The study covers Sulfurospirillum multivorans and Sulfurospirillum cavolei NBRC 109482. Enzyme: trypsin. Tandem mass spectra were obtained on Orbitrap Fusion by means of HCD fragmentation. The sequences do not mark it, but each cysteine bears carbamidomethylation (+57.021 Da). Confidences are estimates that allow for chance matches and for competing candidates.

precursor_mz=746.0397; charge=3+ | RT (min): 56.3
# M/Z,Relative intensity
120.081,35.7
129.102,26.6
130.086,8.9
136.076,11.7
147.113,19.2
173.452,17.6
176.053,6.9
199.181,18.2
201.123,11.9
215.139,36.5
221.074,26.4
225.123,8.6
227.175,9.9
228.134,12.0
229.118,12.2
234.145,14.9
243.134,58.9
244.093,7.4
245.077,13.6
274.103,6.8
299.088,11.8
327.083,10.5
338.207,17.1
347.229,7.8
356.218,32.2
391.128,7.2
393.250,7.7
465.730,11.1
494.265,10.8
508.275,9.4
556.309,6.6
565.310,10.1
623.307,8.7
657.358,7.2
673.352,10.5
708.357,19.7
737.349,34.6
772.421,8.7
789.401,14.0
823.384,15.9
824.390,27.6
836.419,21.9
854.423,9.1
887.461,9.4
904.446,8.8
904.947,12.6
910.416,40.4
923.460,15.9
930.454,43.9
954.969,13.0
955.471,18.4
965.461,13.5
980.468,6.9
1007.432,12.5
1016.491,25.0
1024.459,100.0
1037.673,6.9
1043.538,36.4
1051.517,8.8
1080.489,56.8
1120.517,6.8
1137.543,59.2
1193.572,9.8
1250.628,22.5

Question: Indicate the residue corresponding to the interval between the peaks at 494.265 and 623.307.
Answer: Delta = 129.042; match: glutamate (E) (residue mass 129.043).

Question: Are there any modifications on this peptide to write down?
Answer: Yes. To be listed: oxidation on M17.

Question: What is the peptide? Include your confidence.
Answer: IKNEATSADLIDEVNEM(+15.99)ISK
P(correct): 0.99

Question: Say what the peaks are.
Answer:
y1-H2O 129.102
y1-NH3 130.086
y1 147.113
y2 234.145
SAD internal 274.103
y3 347.229
NEM(+15.99) internal 391.128
b9^2 465.730
y4 494.265
b5 556.309
y5 623.307
b6 657.358
y6-CH4SO 673.352
y6 737.349
y7-CH4SO 772.421
y7 836.419
b9 930.454
y8 965.461
y9-CH4SO 1016.491
b10 1043.538
y9 1080.489
y10 1193.572
Probably mixed in: ELLLNSDGEEFVK/2 at m/z 746.88, with b2 243.134, b3 356.218, y3 393.250, y6 708.357, y7 823.384, y8 910.416, y9 1024.459, y10 1137.543, y11 1250.628